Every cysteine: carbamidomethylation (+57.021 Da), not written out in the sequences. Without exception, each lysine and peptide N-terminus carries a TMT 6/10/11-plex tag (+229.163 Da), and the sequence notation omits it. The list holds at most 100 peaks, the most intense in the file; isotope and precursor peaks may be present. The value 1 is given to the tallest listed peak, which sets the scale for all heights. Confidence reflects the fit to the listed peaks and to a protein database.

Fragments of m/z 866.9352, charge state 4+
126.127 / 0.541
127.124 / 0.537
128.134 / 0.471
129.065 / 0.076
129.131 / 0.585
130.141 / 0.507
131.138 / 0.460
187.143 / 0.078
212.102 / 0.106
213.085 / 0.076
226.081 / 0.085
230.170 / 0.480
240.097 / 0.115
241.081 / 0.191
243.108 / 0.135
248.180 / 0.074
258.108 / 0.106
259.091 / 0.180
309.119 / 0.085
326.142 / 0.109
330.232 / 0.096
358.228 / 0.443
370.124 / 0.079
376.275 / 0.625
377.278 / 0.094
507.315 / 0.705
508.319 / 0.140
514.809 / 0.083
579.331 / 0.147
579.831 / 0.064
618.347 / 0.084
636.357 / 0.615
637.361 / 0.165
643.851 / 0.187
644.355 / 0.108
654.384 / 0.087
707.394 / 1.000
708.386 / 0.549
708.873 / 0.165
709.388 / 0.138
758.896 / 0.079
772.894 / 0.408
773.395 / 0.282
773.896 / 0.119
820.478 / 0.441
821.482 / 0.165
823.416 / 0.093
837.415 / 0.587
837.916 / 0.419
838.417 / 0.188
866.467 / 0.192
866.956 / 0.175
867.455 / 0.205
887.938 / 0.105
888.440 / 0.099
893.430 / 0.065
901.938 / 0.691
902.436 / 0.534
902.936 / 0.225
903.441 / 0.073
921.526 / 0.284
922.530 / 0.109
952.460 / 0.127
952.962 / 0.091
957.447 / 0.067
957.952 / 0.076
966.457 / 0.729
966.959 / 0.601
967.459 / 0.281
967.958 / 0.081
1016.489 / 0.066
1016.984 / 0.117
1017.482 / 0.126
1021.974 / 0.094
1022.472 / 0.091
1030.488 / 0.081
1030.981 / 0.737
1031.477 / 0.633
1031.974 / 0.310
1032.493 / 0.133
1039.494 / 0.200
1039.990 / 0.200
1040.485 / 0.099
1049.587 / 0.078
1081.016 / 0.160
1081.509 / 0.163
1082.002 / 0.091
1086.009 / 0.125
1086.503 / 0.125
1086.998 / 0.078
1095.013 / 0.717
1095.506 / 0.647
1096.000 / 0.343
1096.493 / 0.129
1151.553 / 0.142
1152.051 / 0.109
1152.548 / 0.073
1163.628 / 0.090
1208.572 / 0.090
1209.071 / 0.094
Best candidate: QPSKEEEEEEEEEQLNQTLAEMK
Est. probability: 0.99
Mods: only the fixed ones | Matched intensity: 88% | Backbone bonds with an ion: 18 of 22 | Stretches of unproven order: P2-E5
Annotated peaks: tag reporter (126.13), tag reporter (127.12), tag reporter (128.13), tag reporter (129.13), tag reporter (130.14), tag reporter (131.14), intact tag (230.17), int. EQ-H2O (240.10), int. EE-H2O (241.08), int. NQ (243.11), int. EQ (258.11), int. EE (259.09), a1 (330.23), b1 (358.23), y1 (376.28), y1 13C (377.28), y2 (507.32), y2 13C (508.32), b5++ (514.81), b6++ (579.33), b6++ 13C (579.83), y3-H2O (618.35), y3 (636.36), y3 13C (637.36), b7++ (643.85), b7++ 13C (644.36), y4 (707.39), y11-NH3++ (758.90), b9++ (772.89), b9++ 13C (773.40), b9++ 13C2 (773.90), y5 (820.48), y5 13C (821.48), y12-NH3++ (823.42), b10++ (837.42), b10++ 13C (837.92), b10++ 13C2 (838.42), y13-NH3++ (887.94), y13-NH3++ 13C (888.44), b11-NH3++ (893.43), b11++ (901.94), b11++ 13C (902.44), b11++ 13C2 (902.94), b11++ 13C3 (903.44), y6 (921.53), y6 13C (922.53), y14-NH3++ (952.46), y14-NH3++ 13C (952.96), b12-H2O++ (957.45), b12-H2O++ 13C (957.95), b12++ (966.46), b12++ 13C (966.96), b12++ 13C2 (967.46), b12++ 13C3 (967.96), y15-H2O++ (1016.49), y15-NH3++ (1016.98), y15-NH3++ 13C (1017.48), b13-H2O++ (1021.97), b13-H2O++ 13C (1022.47), b13++ (1030.98), b13++ 13C (1031.48), b13++ 13C2 (1031.97), y7 (1049.59), y16-H2O++ (1081.02), y16-H2O++ 13C (1081.51), y16-H2O++ 13C2 (1082.00), b14-H2O++ (1086.01), b14-H2O++ 13C (1086.50), b14-H2O++ 13C2 (1087.00), b14++ (1095.01), b14++ 13C (1095.51), b14++ 13C2 (1096.00), b14++ 13C3 (1096.49), b15++ (1151.55), b15++ 13C (1152.05), b15++ 13C2 (1152.55), y8 (1163.63), b16++ (1208.57), b16++ 13C (1209.07)

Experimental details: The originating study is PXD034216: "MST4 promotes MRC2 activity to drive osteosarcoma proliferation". The material is from Homo sapiens. The protease used was trypsin. Tandem mass spectra were obtained on Orbitrap Fusion by means of HCD fragmentation.